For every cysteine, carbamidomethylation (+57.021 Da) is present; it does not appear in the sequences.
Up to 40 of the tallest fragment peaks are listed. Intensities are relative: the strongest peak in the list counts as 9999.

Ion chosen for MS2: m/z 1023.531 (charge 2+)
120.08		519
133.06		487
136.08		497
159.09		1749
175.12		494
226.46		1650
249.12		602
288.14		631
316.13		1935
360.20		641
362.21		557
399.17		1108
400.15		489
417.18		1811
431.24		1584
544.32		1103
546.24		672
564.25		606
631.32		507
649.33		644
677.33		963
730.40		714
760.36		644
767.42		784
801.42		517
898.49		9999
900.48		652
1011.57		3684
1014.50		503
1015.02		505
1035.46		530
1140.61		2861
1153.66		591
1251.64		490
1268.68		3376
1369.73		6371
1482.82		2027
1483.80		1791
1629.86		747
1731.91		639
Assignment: WETFLTQELPAWLAANR - 0.99
Mods: none; Matched intensity: 85%; Precursor neutral mass: 2045.047 Da
Ions assigned: 120.08 = F immonium; 159.09 = W immonium; 175.12 = y1; 249.12 = int(TF); 288.14 = a2; 316.13 = b2; 360.20 = y3; 362.21 = int(TFL); 399.17 = b3-18; 417.18 = b3; 431.24 = y4; 544.32 = y5; 546.24 = b4-18; 564.25 = b4; 649.33 = a5; 677.33 = b5; 730.40 = y6; 760.36 = b6-18; 801.42 = y7; 898.49 = y8; 1011.57 = y9; 1015.02 = prec-17^2; 1035.46 = b8; 1140.61 = y10; 1251.64 = y11-17; 1268.68 = y11; 1369.73 = y12; 1482.82 = y13; 1629.86 = y14

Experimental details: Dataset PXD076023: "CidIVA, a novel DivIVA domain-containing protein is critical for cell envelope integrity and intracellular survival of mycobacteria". The sample: organism: Mycobacterium smegmatis; material: cell lysate immunoprecipitate; treatment: anti-FLAG pull-down; time: 12 h growth. Enzymatic digestion was performed using trypsin. These are HCD spectra acquired on orbitrap.